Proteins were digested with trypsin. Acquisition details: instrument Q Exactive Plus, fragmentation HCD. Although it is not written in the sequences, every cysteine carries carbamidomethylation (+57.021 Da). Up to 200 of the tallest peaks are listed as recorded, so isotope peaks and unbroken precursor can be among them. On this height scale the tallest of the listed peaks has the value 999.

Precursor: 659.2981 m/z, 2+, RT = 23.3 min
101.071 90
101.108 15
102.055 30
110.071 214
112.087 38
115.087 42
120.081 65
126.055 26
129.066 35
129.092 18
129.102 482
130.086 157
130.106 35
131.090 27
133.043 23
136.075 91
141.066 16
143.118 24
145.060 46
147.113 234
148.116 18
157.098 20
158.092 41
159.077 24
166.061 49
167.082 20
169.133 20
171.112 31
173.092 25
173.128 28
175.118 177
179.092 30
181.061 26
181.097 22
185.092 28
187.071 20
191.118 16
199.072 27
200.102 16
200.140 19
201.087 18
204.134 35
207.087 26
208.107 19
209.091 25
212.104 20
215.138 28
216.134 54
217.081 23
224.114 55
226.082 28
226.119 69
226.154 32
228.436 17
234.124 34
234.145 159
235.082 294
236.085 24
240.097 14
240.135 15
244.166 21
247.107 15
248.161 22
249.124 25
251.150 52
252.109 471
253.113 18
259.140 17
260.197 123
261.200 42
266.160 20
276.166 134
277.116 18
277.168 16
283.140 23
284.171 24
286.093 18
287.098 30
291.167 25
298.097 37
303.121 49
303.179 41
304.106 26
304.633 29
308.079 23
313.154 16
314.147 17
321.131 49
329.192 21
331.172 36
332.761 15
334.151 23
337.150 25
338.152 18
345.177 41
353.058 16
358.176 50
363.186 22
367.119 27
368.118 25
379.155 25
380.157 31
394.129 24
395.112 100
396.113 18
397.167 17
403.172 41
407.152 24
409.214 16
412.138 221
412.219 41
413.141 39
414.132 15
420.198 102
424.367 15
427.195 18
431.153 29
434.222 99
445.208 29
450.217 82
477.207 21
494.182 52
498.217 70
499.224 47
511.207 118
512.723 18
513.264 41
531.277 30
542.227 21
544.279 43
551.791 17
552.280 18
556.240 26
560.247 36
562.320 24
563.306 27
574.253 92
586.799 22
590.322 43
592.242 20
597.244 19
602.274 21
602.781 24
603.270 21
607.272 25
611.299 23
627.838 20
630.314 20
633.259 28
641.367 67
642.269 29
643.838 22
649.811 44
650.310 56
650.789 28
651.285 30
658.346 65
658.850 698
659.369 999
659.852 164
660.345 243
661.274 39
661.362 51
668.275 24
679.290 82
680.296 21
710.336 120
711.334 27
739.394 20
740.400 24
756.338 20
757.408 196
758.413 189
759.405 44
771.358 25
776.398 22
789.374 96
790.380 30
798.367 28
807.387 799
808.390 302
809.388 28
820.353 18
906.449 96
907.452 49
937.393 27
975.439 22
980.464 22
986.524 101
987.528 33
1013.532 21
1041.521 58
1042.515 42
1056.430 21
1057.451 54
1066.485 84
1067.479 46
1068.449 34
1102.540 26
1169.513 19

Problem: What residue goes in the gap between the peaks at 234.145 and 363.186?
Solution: For a gap of 129.041, the match is glutamate (E), with residue mass 129.043.

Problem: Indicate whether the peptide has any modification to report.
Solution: None.

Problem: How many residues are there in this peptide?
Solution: The peptide is 11 residues long.

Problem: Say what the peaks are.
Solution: 147.11: y1+ | 234.15: y2+ | 363.19: y3+ | 450.22: y4+ | 710.34: y6+ | 807.39: y7+ | 906.45: y8+ | 1066.49: y9+ | 602.27: y10++ | 252.11: b2+ | 412.14: b3+ | 511.21: b4+ | 304.63: b5++ | 129.10: y1-H2O+ | 130.09: y1-NH3+ | 216.13: y2-H2O+ | 345.18: y3-H2O+ | 789.37: y7-H2O+ | 235.08: b2-NH3+ | 394.13: b3-H2O+ | 395.11: b3-NH3+ | 494.18: b4-NH3+ | 937.39: b8-H2O+ | 224.11: a2+ | 650.79: precursor-NH3++ | 199.07: int. SE-H2O | 217.08: int. SE | 298.10: int. HC | 358.18: int. PPY | 397.17: int. HCV | 445.21: int. PPYS | 574.25: int. PPYSE | 101.11: immonium K | 102.06: immonium E | 110.07: immonium H | 133.04: immonium C(cam) | 136.08: immonium Y | 130.11: y1-H2O+ isotope | 131.09: y1-NH3+ isotope | 148.12: y1+ isotope | 236.09: b2-NH3+ isotope | 253.11: b2+ isotope | 396.11: b3-NH3+ isotope | 413.14: b3+ isotope | 602.78: y10++ isotope | 651.29: precursor-NH3++ isotope | 711.33: y6+ isotope | 790.38: y7-H2O+ isotope | 808.39: y7+ isotope | 809.39: y7+ 2nd isotope | 907.45: y8+ isotope | 1067.48: y9+ isotope

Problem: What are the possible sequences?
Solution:
1. NHCVPPYSESK	99%

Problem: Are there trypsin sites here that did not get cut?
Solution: None present.

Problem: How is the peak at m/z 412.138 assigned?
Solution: The signal at m/z 412.138 corresponds to b3+, namely the first 3 residues (NHC), charge 1+.

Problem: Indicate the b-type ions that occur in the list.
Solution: b2, b3, b4 and b5.

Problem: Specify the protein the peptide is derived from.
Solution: Deoxynucleotidyltransferase terminal-interacting protein 2 (DNTTIP2, Q5QJE6), residues 616 to 626.